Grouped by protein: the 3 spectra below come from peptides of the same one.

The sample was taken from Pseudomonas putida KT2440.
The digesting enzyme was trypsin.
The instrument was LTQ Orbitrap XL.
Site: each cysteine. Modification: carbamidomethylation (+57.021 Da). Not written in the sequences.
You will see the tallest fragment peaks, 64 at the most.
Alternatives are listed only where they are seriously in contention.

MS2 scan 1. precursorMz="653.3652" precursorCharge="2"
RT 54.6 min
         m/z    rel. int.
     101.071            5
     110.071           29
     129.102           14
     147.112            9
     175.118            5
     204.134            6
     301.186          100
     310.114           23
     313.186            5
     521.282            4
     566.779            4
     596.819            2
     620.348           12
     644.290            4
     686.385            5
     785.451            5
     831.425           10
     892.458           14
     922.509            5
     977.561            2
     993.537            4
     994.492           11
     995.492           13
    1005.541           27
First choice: LAQAHVSQGLPGK
Reliability: very strong, 99%
Peaks accounted for: y3 301.186 | Imm-H 110.071 | b10 1005.541 | y1-H2O 129.102 | b9 892.458 | b6 620.348 | y1 147.112 | y2 204.134 | y9 922.509 | b3 313.186 | y7 686.385 | Imm-Q 101.071 | y8 785.451 | b5 521.282 | y10 993.537 | y12++ 596.819

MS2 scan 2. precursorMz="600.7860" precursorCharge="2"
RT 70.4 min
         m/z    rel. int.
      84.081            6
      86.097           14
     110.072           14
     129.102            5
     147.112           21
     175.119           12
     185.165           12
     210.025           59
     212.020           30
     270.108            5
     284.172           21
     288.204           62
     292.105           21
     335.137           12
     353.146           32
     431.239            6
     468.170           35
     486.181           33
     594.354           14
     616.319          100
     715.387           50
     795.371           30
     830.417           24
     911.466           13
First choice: [-17.0265]-QASTDVGQFHK
Reliability: very strong, 99%
Peaks accounted for: y5 616.319 | y6 715.387 | b5-H2O 468.170 | b5 486.181 | b4-H2O 353.146 | y7 830.417 | y2 284.172 | y1 147.112 | Imm-H 110.072 | y3 431.239 | Imm-K-NH3 84.081 | b3 270.108 | y1-H2O 129.102

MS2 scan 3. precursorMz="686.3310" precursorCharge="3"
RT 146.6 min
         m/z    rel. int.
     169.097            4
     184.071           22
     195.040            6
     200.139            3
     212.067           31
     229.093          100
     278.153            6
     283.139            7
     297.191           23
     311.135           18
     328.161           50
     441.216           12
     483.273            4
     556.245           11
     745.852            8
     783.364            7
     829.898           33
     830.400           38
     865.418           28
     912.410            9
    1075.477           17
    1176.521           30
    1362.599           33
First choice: NNVAPAKWTYENIDYMK
Reliability: very strong, 99%
Peaks accounted for: b2 229.093 | b3 328.161 | y13++ M+1 830.400 | y10 1362.599 | y13++ 829.898 | b2-NH3 212.067 | y9 1176.521 | y14++ 865.418 | PAK internal 297.191 | b3-NH3 311.135 | y8 1075.477 | y3 441.216 | y4 556.245 | y7 912.410 | y11++ 745.852 | y6 783.364 | y2 278.153 | AP internal 169.097 | PAKW internal 483.273 | AK internal 200.139

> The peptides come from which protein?
Leucine--tRNA ligase (leuS, Q88DN1).

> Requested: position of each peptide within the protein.
NNVAPAKWTYENIDYMK (93-109), LAQAHVSQGLPGK (684-696), QASTDVGQFHK (719-729).

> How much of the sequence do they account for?
5% (41 of 868 residues).